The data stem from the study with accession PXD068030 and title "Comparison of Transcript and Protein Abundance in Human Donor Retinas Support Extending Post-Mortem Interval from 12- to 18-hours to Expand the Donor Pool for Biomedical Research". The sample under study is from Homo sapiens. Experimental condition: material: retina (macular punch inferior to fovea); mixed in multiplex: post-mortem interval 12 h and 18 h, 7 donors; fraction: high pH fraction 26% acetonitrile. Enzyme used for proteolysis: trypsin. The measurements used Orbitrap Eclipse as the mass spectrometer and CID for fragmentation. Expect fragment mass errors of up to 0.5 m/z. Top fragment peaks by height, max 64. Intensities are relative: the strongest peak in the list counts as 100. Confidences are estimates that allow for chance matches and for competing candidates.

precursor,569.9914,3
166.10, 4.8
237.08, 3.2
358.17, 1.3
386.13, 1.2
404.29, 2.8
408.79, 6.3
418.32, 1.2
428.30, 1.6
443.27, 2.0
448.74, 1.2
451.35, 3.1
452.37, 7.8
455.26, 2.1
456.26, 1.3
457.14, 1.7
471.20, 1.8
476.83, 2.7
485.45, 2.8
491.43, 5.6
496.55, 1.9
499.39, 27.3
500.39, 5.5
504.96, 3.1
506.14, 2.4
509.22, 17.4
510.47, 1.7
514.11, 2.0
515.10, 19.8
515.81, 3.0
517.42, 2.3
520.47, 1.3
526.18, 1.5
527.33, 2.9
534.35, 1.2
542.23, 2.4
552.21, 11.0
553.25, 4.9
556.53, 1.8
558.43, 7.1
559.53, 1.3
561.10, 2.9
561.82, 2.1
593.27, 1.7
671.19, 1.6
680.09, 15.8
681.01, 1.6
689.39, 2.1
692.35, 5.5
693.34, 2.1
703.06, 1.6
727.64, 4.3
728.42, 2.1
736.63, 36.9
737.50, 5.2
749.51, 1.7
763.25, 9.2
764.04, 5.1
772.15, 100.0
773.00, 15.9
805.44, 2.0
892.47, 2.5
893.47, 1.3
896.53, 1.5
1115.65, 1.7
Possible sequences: {"[TMTpro]-VIGNQSLVNELAF": 0.90}
Mods: a TMTpro tag on the N-terminus
Elemental formula: C71[13C]7H127N17[15N]2O23
Precursor error: -0.2 ppm
Matched intensity: 62%
Cleavages seen: 9 of 12
Source protein: Delta(3,5)-Delta(2,4)-dienoyl-CoA isomerase, mitochondrial (ECH1, Q13011)
Species: Homo sapiens
Neutral mass: 1706.952 Da
Termini: one end was not made by the enzyme
Interpreted peaks:
166.10  y(1)
237.08  y(2)
404.29  b(1)
452.37  b(6)^2
499.39  b(2)-H2O
500.39  b(2)-H2O isotope
509.22  b(7)^2
517.42  b(2)
558.43  b(8)^2
680.09  b(10)^2
692.35  y(6)
693.34  y(6) isotope
736.63  b(11)^2
763.25  b(12)-H2O^2
772.15  b(12)^2
892.47  y(8)
893.47  y(8) isotope